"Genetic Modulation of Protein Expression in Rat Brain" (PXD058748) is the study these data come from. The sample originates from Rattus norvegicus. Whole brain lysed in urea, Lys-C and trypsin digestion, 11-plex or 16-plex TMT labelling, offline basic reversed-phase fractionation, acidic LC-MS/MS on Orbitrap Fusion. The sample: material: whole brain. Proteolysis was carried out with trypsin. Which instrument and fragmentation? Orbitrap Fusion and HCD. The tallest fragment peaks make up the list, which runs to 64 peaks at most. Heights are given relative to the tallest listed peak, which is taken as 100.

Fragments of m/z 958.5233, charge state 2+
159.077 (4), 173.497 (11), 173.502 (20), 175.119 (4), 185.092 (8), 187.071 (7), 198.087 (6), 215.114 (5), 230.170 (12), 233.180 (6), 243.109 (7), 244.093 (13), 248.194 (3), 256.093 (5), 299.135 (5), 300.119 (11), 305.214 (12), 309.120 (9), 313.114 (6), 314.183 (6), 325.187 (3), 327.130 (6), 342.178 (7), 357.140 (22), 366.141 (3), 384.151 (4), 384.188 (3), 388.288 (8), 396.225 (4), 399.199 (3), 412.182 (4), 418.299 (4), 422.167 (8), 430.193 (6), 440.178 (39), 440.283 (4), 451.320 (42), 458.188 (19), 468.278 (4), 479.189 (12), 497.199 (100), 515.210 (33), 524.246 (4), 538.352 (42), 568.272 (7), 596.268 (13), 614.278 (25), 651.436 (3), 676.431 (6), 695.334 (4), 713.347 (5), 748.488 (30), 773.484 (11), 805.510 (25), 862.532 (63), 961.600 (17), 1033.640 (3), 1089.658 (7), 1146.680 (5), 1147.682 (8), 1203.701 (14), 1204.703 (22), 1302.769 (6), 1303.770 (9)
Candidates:
1) [Acetyl]-AADGTGVVGGGAVGGPLSK[TMTpro] [firm]
Modified residues: acetylation on the N-terminus and a TMTpro tag on K19 | Elemental formula: C76[13C]7H139N21[15N]2O28 | Theoretical neutral mass: 1915.0335 Da | Error: -0.8 ppm | Matched intensity: 72% | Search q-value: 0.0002 | Protein: Choline/ethanolamine kinase (Chkb, O54783) | Location: 2-20 | Observed mass: 1915.032 Da
What each peak is:
  497.199 b6-H2O
  862.532 y6
  538.352 y2
  451.320 y1
  440.178 b5-H2O
  515.210 b6
  748.488 y4
  614.278 b7
  805.510 y5
  357.140 b4
  458.188 b5
  961.600 y7
  1203.701 y11
  244.093 internal-ADG
  596.268 b7-H2O
  305.214 cleaved tag
  300.119 b3
  1303.770 y12 13C
  185.092 b2
  187.071 internal-AD
  1089.658 y9
  243.109 internal-GGGA
  1302.769 y12
  430.193 a5
  1146.680 y10
  713.347 b8
  695.334 b8-H2O
  159.077 internal-GT
  651.436 y3
  325.187 internal-GGPL